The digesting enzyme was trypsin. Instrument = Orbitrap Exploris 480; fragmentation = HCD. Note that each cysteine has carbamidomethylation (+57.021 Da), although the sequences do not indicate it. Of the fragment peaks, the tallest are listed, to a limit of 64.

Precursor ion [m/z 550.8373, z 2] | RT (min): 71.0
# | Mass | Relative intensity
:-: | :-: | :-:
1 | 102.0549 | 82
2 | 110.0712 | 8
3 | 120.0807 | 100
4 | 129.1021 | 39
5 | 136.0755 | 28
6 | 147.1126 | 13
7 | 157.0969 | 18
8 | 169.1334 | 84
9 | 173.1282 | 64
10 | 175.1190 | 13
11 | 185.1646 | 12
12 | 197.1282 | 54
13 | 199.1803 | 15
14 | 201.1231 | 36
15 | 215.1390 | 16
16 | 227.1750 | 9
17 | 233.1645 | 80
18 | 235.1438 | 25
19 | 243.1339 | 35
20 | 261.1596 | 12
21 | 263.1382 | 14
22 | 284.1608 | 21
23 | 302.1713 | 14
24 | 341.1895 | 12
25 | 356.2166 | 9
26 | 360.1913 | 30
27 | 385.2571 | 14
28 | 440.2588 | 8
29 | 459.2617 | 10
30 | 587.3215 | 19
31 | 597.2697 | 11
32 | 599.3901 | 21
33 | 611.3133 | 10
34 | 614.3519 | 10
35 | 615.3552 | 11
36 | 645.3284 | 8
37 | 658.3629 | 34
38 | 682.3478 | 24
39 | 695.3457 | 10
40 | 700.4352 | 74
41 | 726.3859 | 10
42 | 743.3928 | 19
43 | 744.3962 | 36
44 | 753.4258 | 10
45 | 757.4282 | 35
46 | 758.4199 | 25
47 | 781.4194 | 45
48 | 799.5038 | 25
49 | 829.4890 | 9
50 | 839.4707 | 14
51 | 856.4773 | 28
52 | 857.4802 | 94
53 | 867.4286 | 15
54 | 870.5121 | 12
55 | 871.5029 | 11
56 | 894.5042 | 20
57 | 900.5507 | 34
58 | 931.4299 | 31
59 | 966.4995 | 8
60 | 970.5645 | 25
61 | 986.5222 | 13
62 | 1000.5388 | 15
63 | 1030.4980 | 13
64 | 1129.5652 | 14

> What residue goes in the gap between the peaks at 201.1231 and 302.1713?
Observed difference: 101.0482. Matching residue: threonine (T). Residue mass: 101.0477.

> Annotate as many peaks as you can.
175.1190 y1
385.2571 y3
599.3901 y5
700.4352 y6
799.5038 y7
900.5507 y8
201.1231 b2
302.1713 b3
284.1608 b3-18
173.1282 a2

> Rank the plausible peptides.
SLTVTTIPLR 0.99
Probable second peptide in the scan: RPELDAVIVANNIAR, charge 3, m/z 550.98; its peaks: b5 611.3133, y6 658.3629, b6 682.3478, y7 757.4282, b7 781.4194, y8 870.5121, b8 894.5042